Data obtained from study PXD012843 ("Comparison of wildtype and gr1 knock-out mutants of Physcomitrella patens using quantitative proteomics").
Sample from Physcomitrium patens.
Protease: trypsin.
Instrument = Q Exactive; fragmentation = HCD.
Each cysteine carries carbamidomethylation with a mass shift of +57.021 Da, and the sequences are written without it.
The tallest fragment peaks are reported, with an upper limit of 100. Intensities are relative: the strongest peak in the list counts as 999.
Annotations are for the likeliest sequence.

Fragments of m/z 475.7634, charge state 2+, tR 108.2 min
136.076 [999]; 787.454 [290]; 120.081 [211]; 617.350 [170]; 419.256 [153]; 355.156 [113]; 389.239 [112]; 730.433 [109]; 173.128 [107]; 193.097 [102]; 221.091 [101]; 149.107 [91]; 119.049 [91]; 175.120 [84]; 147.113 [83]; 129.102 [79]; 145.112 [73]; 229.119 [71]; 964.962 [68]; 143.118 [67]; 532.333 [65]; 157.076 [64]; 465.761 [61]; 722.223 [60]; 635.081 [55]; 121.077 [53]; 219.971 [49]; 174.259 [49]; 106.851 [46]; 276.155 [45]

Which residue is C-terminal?
Lysine [K].

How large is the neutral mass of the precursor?
949.512 Da [(m/z − 1.00728) × 2].

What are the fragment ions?
147.113 -> y1, 276.155 -> y2, 389.239 -> y3, 617.350 -> y5, 730.433 -> y6, 787.454 -> y7, 221.091 -> b2, 129.102 -> y1-H2O, 193.097 -> a2, 229.119 -> int VE, 136.076 -> Y immonium

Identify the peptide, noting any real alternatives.
1. YGLVELEK, 99%

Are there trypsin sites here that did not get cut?
Missed cleavages: none.

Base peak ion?
The ion at m/z 136.076 is Y immonium, corresponding to the immonium ion of tyrosine.

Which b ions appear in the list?
b2.

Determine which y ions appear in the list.
y1, y2, y3, y5, y6 and y7.